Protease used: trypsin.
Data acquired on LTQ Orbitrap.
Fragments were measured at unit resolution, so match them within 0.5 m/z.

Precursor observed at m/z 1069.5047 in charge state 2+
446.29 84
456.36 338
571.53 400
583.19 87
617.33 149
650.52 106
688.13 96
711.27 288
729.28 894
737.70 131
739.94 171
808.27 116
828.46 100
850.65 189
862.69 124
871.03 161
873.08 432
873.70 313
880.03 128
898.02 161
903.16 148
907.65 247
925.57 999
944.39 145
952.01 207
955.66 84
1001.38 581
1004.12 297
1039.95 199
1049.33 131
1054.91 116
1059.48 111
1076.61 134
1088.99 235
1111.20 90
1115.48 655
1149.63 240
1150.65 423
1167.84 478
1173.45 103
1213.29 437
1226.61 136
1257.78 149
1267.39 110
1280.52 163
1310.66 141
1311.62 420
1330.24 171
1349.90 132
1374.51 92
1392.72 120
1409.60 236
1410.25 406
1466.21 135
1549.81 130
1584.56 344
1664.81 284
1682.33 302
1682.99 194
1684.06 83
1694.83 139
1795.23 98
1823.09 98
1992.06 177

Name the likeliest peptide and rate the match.
AFDS[Phospho]LDEIQNPVGTDPLVK
Probability: 99%

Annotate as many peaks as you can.
y4+ 456.36
y5+ 571.53
b6-H2O+ 711.27
b6+ 729.28
y8+ 828.46
y16++ 903.16
y9-H2O+ 907.65
y9+ 925.57
b9-H3PO4+ 1001.38
b10-H3PO4+ 1115.48
y11-H2O+ 1149.63
y11-NH3+ 1150.65
y11+ 1167.84
b10+ 1213.29
y12+ 1280.52
b11+ 1310.66
b12-H3PO4+ 1311.62
y13-NH3+ or b12-NH3+ 1392.72
b12+ or y13+ 1409.60
b14-H2O+ 1549.81
b15-H3PO4+ 1584.56
b15-H2O+ 1664.81
b18+ 1992.06

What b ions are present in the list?
b6, b10, b11 and b18.

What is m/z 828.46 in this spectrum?
The peak at m/z 828.46 comes from y8+, that is, the last 8 residues (VGTDPLVK), charge 1+.

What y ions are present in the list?
y4, y5, y8, y9, y11, y12 and y16.